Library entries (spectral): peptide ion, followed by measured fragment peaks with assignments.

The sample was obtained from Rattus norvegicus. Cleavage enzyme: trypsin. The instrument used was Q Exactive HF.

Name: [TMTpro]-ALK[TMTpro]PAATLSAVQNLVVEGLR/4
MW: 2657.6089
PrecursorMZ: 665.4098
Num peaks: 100
110.071 24
120.081 61
136.076 19
159.092 7
169.061 6
175.119 11 y(1)
181.097 29
191.118 15
212.103 8
219.113 24
222.157 6
228.134 9
230.170 13
238.119 16
240.098 9
243.109 6
244.126 13
258.108 9
269.124 7
305.215 22 cleaved tag
306.156 6
309.156 6
312.167 12
323.225 15
327.165 8
340.161 25
348.155 29
348.257 17 a(1)
381.693 8
387.151 9
388.289 19
389.228 12
390.232 38
406.735 7
418.299 11
420.242 8
437.215 7
440.283 7
451.320 84
458.188 13
467.225 9
468.278 21
491.822 8
508.342 6
529.226 10
536.296 8
537.301 32
548.374 36
552.368 16
564.404 29
573.336 15 y(5)
574.312 7
608.338 12
615.346 76
672.404 24 y(6)
687.952 8 b(8) 2+
688.465 9
694.445 7
701.463 27
732.495 8
735.343 7
765.423 8
772.500 6
785.493 6 y(7)
793.515 8
795.436 38
806.379 13
813.446 16
833.416 18
860.389 8
869.553 100
875.394 6
878.400 49
893.411 9
899.532 23 y(8)
921.640 39 b(3)
923.495 25
941.504 19
980.444 12
991.486 9
1010.562 11 y(9)-NH3
1012.542 38
1027.589 18 y(9)
1037.464 13
1089.728 14 b(5)
1126.658 6 y(10)
1160.766 30 b(6)
1169.651 6
1173.667 10
1217.555 28
1243.802 19 b(7)-H2O
1261.813 31 b(7)
1268.729 7
1386.740 14
1443.919 26 b(9)-H2O
1461.929 21 b(9)
1514.956 20 b(10)-H2O
1532.964 27 b(10)
1632.038 8 b(11)
1993.177 27
Confidence: 98%

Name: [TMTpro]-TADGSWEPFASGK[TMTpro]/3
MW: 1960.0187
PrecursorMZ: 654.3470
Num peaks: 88
110.071 4
116.071 1
120.081 20 immonium F
136.076 2
143.118 1
145.061 1 int(GS)
159.077 1 int(AS)
159.092 72 immonium W
170.060 3
175.119 2
181.097 1
187.087 8
191.118 3 int(FA-CO)
199.071 2
209.092 2
211.087 1
217.134 52 int(PF-CO)
219.113 3 int(FA)
228.113 1
230.170 10
233.180 2
245.128 34 int(PF)
246.123 1 int(SW-CO)
274.119 1 int(SW)
288.134 1 int(WE-CO)
299.103 6
305.215 7 cleaved tag
306.145 1 int(FAS)
316.130 4 int(WE)
316.166 17 int(PFA)
323.225 3
324.704 1 y(4)-H2O 2+
325.180 1
328.165 2
356.161 1
375.202 1
385.187 2
388.288 3
403.198 4 int(PFAS)
406.262 10 b(1)
451.320 18 y(1)
461.733 1
477.299 9 b(2)
494.326 1
507.338 1
508.341 49 y(2)
577.362 4 y(3)-H2O
592.326 31 b(3)
594.371 2
595.374 85 y(3)
605.357 1
606.326 1
648.399 6 y(4)-H2O
649.348 25 b(4)
664.357 1
665.408 2
666.411 75 y(4)
681.370 2
690.375 2
700.360 1
706.365 1
708.385 15 a(5)
718.369 42 b(5)-H2O
735.377 2
736.380 100 b(5)
753.407 4
775.390 2
787.390 2
793.401 3
795.469 6 y(5)-H2O
805.402 4
813.479 28 y(5)
860.459 2
876.453 5
878.458 2
886.438 2
892.521 7 y(6)-H2O
894.463 26 a(6)
904.447 19 b(6)-H2O
910.532 63 y(6)
922.454 44 b(6)
1005.496 1
1021.567 1 y(7)-H2O
1023.507 18 a(7)
1033.492 10 b(7)-H2O
1051.502 88 b(7)
1148.556 1 b(8)
1989.149 2
Confidence: 99%

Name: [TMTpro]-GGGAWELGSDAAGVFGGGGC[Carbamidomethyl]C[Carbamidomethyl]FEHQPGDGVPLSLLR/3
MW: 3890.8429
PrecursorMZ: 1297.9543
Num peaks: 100
110.071 6 immonium H
138.055 11
159.092 2 immonium W
168.066 4
175.119 10 y(1)
186.076 3
204.087 8
230.170 4
233.181 2
266.125 4 int(HQ)
305.215 2 cleaved tag
362.236 3 b(1)
366.140 3
401.287 2 y(3)
451.320 3
476.279 3 b(3)
488.319 3 y(4)
508.342 2
519.322 2 a(4)
547.316 10 b(4)
681.430 3 y(6)-NH3
698.457 30 y(6)
705.401 3 a(5)
720.422 5
733.396 13 b(5)
834.446 3 a(6)
854.546 49 y(8)
862.438 30 b(6)
869.397 3
880.453 6
947.531 2 a(7)
953.563 2
962.325 2
969.576 3 y(9)
975.523 18 b(7)
984.465 5 y(17)-NH3 2+
1026.594 5 y(10)
1032.545 9 b(8)
1078.498 3 y(20) 2+
1081.400 2
1090.384 4
1096.521 2
1100.553 2
1105.636 2 y(11)-H2O
1106.623 4 y(11)-NH3
1109.389 2
1119.577 5 b(9)
1123.648 100 y(11)
1196.538 4
1216.593 2 b(10)-H2O
1233.695 4 y(12)-H2O
1234.602 11 b(10)
1237.452 4
1251.708 18 y(12)
1265.484 2
1280.630 2
1287.631 2 b(11)-H2O
1305.642 11 b(11)
1376.683 10 b(12)
1388.767 14 y(13)
1393.544 2
1398.703 3
1433.701 10 b(13)
1504.771 2 a(14)
1517.811 5 y(14)
1532.769 10 b(14)
1535.615 2
1664.884 3 y(15)
1679.835 5 b(15)
1736.853 2 b(16)
1824.903 3 y(16)
1868.366 3
2041.962 2 y(18)
2098.982 3 y(19)
2213.023 10 y(21)
2360.093 11 y(22)
2459.151 2 y(23)
2516.182 6 y(24)
2577.223 3
2587.219 4 y(25)
2613.152 4 a(24)
2641.154 12 b(24)
2658.202 14
2741.216 6 a(25)
2769.214 22 b(25)
2801.966 2
2917.342 3 y(29)
3030.418 3 y(30)
3037.310 9
3095.335 2 b(29)
3159.456 2 y(31)
3166.405 2
3193.404 5
3713.697 3
3717.718 3 b(35)
3730.719 10
3736.729 8
3855.815 2
3873.837 14
3890.849 67
Confidence: 99%

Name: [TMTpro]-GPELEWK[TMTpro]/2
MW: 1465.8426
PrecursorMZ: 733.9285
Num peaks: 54
110.071 2
173.149 1
227.103 2
230.170 11
232.177 2
233.180 4
305.214 7 cleaved tag
323.225 1
334.240 1 a(1)
340.187 1 int(PEL)
362.236 13 b(1)
388.288 2
420.242 1
451.320 15 y(1)
469.229 2 int(PELE)
533.325 1
560.336 3 a(3)
588.331 14 b(3)
620.356 2
637.399 21 y(2)
673.421 4 a(4)
701.416 13 b(4)
705.446 1
724.923 2 prec-H2O 2+
748.431 2 y(3)-H2O
766.442 12 y(3)
802.463 4 a(5)
830.458 30 b(5)
861.419 1
879.526 8 y(4)
945.482 2
988.543 5 a(6)
1002.508 2
1005.516 1
1016.537 9 b(6)
1034.549 2
1074.540 2
1081.565 4
1105.622 13 y(6)
1146.577 1
1156.612 1
1162.643 8
1219.666 1
1234.676 4
1237.687 8
1276.690 1
1280.701 1
1288.695 4
1293.715 9
1305.712 49
1310.729 100
1334.709 1
1336.718 2
1466.850 88 prec
Confidence: 99%